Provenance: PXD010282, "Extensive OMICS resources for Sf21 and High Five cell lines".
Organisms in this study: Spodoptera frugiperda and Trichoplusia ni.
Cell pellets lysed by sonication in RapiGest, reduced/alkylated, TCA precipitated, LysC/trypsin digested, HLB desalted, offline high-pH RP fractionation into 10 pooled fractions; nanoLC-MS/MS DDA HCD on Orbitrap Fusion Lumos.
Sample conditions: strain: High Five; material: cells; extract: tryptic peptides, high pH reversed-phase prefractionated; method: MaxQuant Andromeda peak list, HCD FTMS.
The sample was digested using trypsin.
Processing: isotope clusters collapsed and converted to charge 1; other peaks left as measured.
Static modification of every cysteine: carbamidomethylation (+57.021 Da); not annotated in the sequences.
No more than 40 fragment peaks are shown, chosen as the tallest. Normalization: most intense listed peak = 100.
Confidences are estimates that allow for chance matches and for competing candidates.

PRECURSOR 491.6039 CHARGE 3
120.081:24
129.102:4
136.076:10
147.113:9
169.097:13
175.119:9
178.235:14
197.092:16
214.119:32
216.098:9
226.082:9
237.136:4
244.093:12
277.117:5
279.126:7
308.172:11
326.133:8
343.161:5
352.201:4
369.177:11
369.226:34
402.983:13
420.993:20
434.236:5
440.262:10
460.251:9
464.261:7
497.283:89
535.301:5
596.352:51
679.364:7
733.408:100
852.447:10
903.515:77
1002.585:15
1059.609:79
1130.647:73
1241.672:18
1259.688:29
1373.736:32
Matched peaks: y1 175.12 | y3 369.23 | y4 440.26 | y5 497.28 | y6 596.35 | y7 733.41 | y9 903.52 | y10 1002.59 | y11 1059.61 | y12 1130.65 | y13 1259.69 | y14 1373.74 | b2 214.12 | b3 343.16 | y3-NH3 352.20 | y13-H2O 1241.67 | b2-NH3 197.09 | b3-NH3 326.13 | internal-AP 169.10 | internal-NE-CO 216.10 | internal-NE-H2O 226.08 | internal-HV 237.14 | internal-NE 244.09 | internal-GLH 308.17
Top hit: VNEAGVGLHVGAPPR
ID confidence: 99%
Precursor error: +0.2 ppm
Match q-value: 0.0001
Precursor neutral mass: 1471.790 Da